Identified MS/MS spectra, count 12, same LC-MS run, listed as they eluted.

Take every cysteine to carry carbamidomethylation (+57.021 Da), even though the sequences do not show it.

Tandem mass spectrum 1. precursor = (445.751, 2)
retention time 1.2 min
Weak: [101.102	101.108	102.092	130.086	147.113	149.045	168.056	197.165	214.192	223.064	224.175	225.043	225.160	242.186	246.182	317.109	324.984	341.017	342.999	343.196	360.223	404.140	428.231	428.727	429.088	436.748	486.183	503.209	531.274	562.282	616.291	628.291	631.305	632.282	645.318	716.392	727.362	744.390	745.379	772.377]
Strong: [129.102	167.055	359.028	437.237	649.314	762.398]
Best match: KLSSDNVK (0.99)
Stretches of unproven order: S4-D5
What each peak is: 101.108 a1, 129.102 y1-H2O, 130.086 y1-NH3, 147.113 y1, 214.192 a2, 224.175 b2-H2O, 225.160 b2-NH3, 242.186 b2, 246.182 y2, 317.109 int. SDN, 343.196 y3-NH3, 360.223 y3, 404.140 int. SSDN, 436.748 precursor-H2O 2+, 437.237 precursor-NH3 2+, 531.274 b5, 562.282 y5, 628.291 b6-NH3, 631.305 y6-H2O, 632.282 y6-NH3, 645.318 b6, 649.314 y6, 716.392 a7, 727.362 b7-NH3, 744.390 b7, 762.398 y7

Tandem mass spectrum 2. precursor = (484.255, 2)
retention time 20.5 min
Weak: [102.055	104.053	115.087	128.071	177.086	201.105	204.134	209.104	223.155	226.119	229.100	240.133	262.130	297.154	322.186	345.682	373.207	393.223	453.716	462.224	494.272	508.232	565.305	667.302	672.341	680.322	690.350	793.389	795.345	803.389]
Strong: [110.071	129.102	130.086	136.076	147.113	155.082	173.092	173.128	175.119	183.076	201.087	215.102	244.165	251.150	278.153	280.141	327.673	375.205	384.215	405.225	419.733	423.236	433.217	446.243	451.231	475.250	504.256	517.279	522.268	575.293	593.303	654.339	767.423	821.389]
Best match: EALHAAPMK (0.99)
Stretches of unproven order: none
What each peak is: 102.055 a1, 104.053 immonium M, 110.071 immonium H, 129.102 y1-H2O, 130.086 y1-NH3, 147.113 y1, 173.092 a2, 183.076 b2-H2O, 201.087 b2, 201.105 int. PM-CO, 209.104 int. HA, 223.155 int. LH-CO, 226.119 b4 2+, 229.100 int. PM, 240.133 int. AAP, 251.150 int. LH, 278.153 y2, 280.141 int. HAA, 297.154 b6 2+, 322.186 int. ALH, 327.673 y6 2+, 345.682 b7 2+, 375.205 y3, 384.215 y7 2+, 393.223 int. ALHA, 419.733 y8 2+, 423.236 a4, 433.217 b4-H2O, 446.243 y4, 451.231 b4, 475.250 precursor-H2O 2+, 494.272 a5, 504.256 b5-H2O, 517.279 y5, 522.268 b5, 565.305 a6, 575.293 b6-H2O, 593.303 b6, 654.339 y6, 672.341 b7-H2O, 690.350 b7, 767.423 y7, 803.389 b8-H2O, 821.389 b8

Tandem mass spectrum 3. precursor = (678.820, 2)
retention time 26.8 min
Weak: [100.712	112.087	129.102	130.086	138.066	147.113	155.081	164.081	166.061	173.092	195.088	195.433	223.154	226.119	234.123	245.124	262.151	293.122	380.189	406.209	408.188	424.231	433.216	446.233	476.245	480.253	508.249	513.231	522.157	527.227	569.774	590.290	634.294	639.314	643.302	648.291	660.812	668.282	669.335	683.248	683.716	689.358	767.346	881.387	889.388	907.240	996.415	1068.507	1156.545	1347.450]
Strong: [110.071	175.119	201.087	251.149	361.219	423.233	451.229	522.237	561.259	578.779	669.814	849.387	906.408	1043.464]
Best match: AELHGCVNDVSR (0.99)
Stretches of unproven order: none
What each peak is: 110.071 immonium H, 112.087 immonium R-NH3, 173.092 a2, 175.119 y1, 195.088 int. HG, 201.087 b2, 223.154 int. LH-CO, 245.124 y2-NH3, 251.149 int. LH, 262.151 y2, 361.219 y3, 380.189 int. ELH, 423.233 a4, 433.216 b4-H2O, 451.229 b4, 476.245 y4, 480.253 a5, 508.249 b5, 513.231 y9-H2O 2+, 522.237 y9 2+, 569.774 y10-H2O 2+, 578.779 y10 2+, 590.290 y5, 634.294 y11-H2O 2+, 643.302 y11 2+, 668.282 b6, 669.814 precursor-H2O 2+, 689.358 y6, 767.346 b7, 849.387 y7, 881.387 b8, 889.388 y8-NH3, 906.408 y8, 996.415 b9, 1043.464 y9, 1156.545 y10

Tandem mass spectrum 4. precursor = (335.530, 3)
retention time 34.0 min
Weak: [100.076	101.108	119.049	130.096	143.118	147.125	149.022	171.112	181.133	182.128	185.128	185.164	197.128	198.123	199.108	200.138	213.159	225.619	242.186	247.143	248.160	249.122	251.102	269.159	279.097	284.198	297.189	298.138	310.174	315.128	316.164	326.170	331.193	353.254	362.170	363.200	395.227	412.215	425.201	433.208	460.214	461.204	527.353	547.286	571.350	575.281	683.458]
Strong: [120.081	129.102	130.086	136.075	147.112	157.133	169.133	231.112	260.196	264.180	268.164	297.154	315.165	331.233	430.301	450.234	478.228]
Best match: KADYPVAIK (0.99)
Protein's organism: Marchantia polymorpha
Stretches of unproven order: K1-A2
What each peak is: 101.108 a1, 129.102 y1-H2O, 130.086 y1-NH3, 136.075 immonium Y, 143.118 int. VA-CO, 147.112 y1, 157.133 int. AI-CO, 169.133 int. PV-CO, 171.112 int. VA, 182.128 b2-H2O, 185.128 int. AI, 197.128 int. PV, 200.138 b2, 242.186 y2-H2O, 251.102 int. DY-CO, 260.196 y2, 264.180 y5 2+, 268.164 int. PVA, 279.097 int. DY, 284.198 int. VAI, 297.154 b3-H2O, 298.138 b3-NH3, 315.165 b3, 331.233 y3, 430.301 y4, 450.234 a4, 460.214 b4-H2O, 461.204 b4-NH3, 478.228 b4, 527.353 y5, 547.286 a5, 575.281 b5

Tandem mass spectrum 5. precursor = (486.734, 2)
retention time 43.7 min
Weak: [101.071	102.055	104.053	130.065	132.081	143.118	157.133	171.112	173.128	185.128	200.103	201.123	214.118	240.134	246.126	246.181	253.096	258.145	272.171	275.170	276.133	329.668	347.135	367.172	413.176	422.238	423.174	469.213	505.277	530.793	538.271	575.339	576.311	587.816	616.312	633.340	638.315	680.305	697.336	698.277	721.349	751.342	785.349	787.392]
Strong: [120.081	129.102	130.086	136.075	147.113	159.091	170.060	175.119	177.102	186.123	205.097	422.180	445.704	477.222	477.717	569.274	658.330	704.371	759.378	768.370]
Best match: GFAQM[Oxidation]FQK (0.99)
Stretches of unproven order: G1-F2
What each peak is: 101.071 immonium Q, 104.053 immonium M, 120.081 immonium F, 129.102 y1-H2O, 130.086 y1-NH3, 147.113 y1, 177.102 a2, 200.103 int. AQ, 205.097 b2, 258.145 y2-NH3, 275.170 y2, 276.133 b3, 422.238 y3, 505.277 y4-CH4SO, 569.274 y4, 680.305 y5-NH3, 697.336 y5, 704.371 y6-CH4SO, 751.342 y6-NH3, 768.370 y6

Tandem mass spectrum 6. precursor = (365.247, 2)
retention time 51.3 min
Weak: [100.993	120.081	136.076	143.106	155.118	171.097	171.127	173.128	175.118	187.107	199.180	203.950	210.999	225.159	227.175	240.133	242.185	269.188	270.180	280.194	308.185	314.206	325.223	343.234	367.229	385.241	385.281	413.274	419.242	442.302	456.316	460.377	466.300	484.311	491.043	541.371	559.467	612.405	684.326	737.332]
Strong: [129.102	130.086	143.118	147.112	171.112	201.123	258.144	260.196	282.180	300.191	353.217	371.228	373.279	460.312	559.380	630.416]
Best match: VAVSLLK (0.99)
Stretches of unproven order: none
What each peak is: 129.102 y1-H2O, 130.086 y1-NH3, 143.118 a2, 147.112 y1, 171.112 b2, 173.128 int. SL-CO, 187.107 int. VS, 199.180 int. LL-CO, 201.123 int. SL, 227.175 int. LL, 240.133 int. AVS-H2O, 242.185 a3, 258.144 int. AVS, 260.196 y2, 270.180 b3, 280.194 y5 2+, 282.180 int. VSL-H2O, 300.191 int. VSL, 314.206 int. SLL, 371.228 int. AVSL, 373.279 y3, 413.274 int. VSLL, 442.302 y4-H2O, 460.312 y4, 541.371 y5-H2O, 559.380 y5, 612.405 y6-H2O, 630.416 y6

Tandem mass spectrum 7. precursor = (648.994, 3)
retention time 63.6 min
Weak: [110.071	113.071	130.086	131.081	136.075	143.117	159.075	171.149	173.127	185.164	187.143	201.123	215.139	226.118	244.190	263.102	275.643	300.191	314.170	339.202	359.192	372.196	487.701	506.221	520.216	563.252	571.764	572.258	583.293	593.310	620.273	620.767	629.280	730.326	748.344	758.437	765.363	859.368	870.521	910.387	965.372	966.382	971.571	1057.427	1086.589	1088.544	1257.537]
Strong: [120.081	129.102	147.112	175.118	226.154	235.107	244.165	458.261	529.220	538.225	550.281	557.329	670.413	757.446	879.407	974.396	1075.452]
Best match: GTGRPNM[Oxidation]EDTLSIVVDPK (0.99)
Stretches of unproven order: G1-T2, G3-R4, P5-N6
What each peak is: 129.102 y1-H2O, 130.086 y1-NH3, 131.081 a2, 147.112 y1, 159.075 b2, 173.127 int. LS-CO, 187.143 int. TL-CO, 201.123 int. LS, 215.139 int. TL, 226.154 y2-H2O, 244.165 y2, 300.191 int. SIV, 314.170 int. VVD, 359.192 y3, 372.196 b4, 458.261 y4, 487.701 b9 2+, 529.220 b10-H2O 2+, 538.225 b10 2+, 557.329 y5, 583.293 b6, 629.280 b12-H2O 2+, 670.413 y6, 730.326 b7, 757.446 y7, 859.368 b8, 870.521 y8, 971.571 y9, 974.396 b9, 1057.427 b10-H2O, 1075.452 b10, 1086.589 y10, 1257.537 b12-H2O

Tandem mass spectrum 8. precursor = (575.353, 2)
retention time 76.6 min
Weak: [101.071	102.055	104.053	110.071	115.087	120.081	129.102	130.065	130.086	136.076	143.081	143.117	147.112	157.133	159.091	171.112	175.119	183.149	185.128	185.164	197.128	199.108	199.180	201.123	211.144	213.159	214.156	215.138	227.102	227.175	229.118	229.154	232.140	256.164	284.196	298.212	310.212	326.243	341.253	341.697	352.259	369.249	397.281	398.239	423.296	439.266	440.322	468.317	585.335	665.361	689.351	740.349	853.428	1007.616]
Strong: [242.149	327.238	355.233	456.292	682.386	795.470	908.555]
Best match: AAVLLPEPALR (0.99)
Stretches of unproven order: P8-L10
What each peak is: 102.055 immonium E, 115.087 a2, 143.081 b2, 143.117 int. AV-CO, 157.133 int. AL-CO, 171.112 int. AV, 175.119 y1, 183.149 int. LP-CO, 185.128 int. AL, 185.164 int. VL-CO, 199.108 int. PE-CO, 199.180 int. LL-CO, 211.144 int. LP, 213.159 int. VL, 214.156 a3, 227.102 int. PE, 227.175 int. LL, 242.149 b3, 284.196 int. AVL, 326.243 int. VLL, 327.238 a4, 341.697 y6 2+, 355.233 b4, 397.281 int. AVLL, 398.239 y7 2+, 423.296 int. VLLP, 439.266 y4-NH3, 440.322 a5, 456.292 y4, 468.317 b5, 585.335 y5, 665.361 y6-NH3, 682.386 y6, 795.470 y7, 908.555 y8, 1007.616 y9

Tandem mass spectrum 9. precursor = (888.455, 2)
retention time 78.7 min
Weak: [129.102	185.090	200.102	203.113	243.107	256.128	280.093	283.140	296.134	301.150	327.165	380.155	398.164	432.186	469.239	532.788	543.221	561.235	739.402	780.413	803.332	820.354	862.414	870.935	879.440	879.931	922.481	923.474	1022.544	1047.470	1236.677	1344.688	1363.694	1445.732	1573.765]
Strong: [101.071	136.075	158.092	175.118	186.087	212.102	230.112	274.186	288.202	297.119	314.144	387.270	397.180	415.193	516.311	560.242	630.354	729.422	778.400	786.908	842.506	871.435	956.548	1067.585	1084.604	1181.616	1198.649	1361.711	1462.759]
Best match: NAQTYNQNLVNELVR (0.99)
Protein's organism: Marchantia polymorpha
Stretches of unproven order: N1-A2
What each peak is: 101.071 immonium Q, 136.075 immonium Y, 158.092 a2, 175.118 y1, 186.087 b2, 200.102 int. AQ, 212.102 int. QT-H2O, 230.112 int. QT, 243.107 int. NQ, 274.186 y2, 283.140 int. AQT-H2O, 296.134 b3-H2O, 297.119 b3-NH3, 301.150 int. AQT, 314.144 b3, 387.270 y3, 397.180 b4-H2O, 398.164 b4-NH3, 415.193 b4, 516.311 y4, 560.242 b5-H2O, 630.354 y5, 729.422 y6, 786.908 y13-H2O 2+, 803.332 b7-NH3, 820.354 b7, 842.506 y7, 879.440 precursor-H2O 2+, 879.931 precursor-NH3 2+, 956.548 y8, 1067.585 y9-NH3, 1084.604 y9, 1181.616 y10-NH3, 1198.649 y10, 1344.688 y11-NH3, 1361.711 y11, 1445.732 y12-NH3, 1462.759 y12

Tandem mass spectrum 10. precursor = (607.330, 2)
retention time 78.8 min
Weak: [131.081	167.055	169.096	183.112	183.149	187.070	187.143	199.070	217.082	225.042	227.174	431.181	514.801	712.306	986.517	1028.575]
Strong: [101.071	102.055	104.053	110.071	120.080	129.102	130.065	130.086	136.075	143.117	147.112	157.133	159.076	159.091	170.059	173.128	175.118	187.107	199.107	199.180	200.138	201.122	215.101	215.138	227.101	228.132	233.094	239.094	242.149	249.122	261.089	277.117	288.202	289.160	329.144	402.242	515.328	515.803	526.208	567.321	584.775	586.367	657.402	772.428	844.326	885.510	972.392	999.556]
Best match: DVNLDAALLNR (0.99)
Protein's organism: Marchantia polymorpha
Stretches of unproven order: D1-V2
What each peak is: 175.118 y1, 187.107 a2, 215.101 b2, 289.160 y2, 329.144 b3, 402.242 y3, 515.328 y4, 586.367 y5, 657.402 y6, 772.428 y7, 885.510 y8, 999.556 y9

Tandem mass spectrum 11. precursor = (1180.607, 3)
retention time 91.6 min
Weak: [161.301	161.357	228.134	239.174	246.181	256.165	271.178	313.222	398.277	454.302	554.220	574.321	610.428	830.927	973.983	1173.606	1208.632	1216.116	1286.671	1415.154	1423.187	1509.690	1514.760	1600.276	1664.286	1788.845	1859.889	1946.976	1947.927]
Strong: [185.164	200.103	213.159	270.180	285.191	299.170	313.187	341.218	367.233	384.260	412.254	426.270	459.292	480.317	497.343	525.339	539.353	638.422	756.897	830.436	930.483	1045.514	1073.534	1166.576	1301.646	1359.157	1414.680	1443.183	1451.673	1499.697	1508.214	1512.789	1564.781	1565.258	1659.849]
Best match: LVGAAIIGQDGNVWAQSAEFPELKDNEIDNVVK (0.99)
Protein's organism: Marchantia polymorpha
Stretches of unproven order: L1-V2, G11-N12, A15-Q16, S17-E19, P21-E22, N26-I28, N30-V31, V32-K33
What each peak is: 185.164 a2, 200.103 int. AQ, 213.159 b2, 228.134 int. VGA, 246.181 y2, 256.165 int. AAI, 270.180 b3, 299.170 int. IGQ, 313.187 int. NVV, 313.222 a4, 341.218 b4, 384.260 a5, 412.254 b5, 459.292 y4, 497.343 a6, 525.339 b6, 574.321 y5, 610.428 a7, 638.422 b7, 756.897 y13 2+, 830.436 y14 2+, 930.483 y8, 973.983 y17 2+, 1045.514 y9, 1073.534 y19 2+, 1166.576 y20 2+, 1173.606 y10, 1216.116 y21 2+, 1286.671 y11, 1301.646 y23 2+, 1359.157 y24 2+, 1414.680 y25-NH3 2+, 1423.187 y25 2+, 1443.183 y26-NH3 2+, 1451.673 y26 2+, 1499.697 y27-NH3 2+, 1508.214 y27 2+, 1512.789 y13, 1564.781 y28 2+, 1600.276 y29 2+, 1659.849 y14, 1946.976 y17

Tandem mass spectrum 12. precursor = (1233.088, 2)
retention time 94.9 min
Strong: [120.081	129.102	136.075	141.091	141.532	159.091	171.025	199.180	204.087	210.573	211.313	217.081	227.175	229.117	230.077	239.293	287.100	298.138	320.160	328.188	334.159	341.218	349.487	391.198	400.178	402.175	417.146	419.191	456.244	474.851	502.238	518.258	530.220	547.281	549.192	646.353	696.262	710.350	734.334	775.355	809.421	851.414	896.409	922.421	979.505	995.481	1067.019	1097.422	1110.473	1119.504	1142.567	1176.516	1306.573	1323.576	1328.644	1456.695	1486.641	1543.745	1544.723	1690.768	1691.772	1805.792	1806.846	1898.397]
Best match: LINDGFDFSQWYKPTGYVSEV (0.99)
Stretches of unproven order: G5-D7, P14-V18, S19-V21
What each peak is: 120.081 immonium F, 136.075 immonium Y, 159.091 immonium W, 199.180 a2, 217.081 int. SE, 227.175 b2, 229.117 y2-H2O, 230.077 int. ND, 287.100 int. NDG, 320.160 int. GYV, 334.159 y3, 341.218 b3, 400.178 int. INDG, 402.175 int. SQW, 419.191 int. PTGY, 456.244 b4, 518.258 int. PTGYV, 775.355 b7, 851.414 y8, 922.421 b8, 979.505 y9, 1119.504 b10-H2O, 1142.567 y10, 1176.516 y20 2+, 1306.573 b11-NH3, 1323.576 b11, 1328.644 y11, 1456.695 y12, 1486.641 b12, 1543.745 y13

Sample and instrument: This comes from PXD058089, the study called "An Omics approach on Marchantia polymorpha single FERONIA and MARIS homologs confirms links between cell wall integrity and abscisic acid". The analysed material came from Marchantia polymorpha. Conditions of this sample: run type: fraction series; material: thallus with rhizoids; pooled conditions: Tak-1, Tak-2, Mpfer-1, Mpmri-1; extract: strong cation exchange fractionation; fraction: SCX fraction 7. Enzymatic digestion was performed using trypsin. Data were collected with HCD fragmentation on Q Exactive Plus.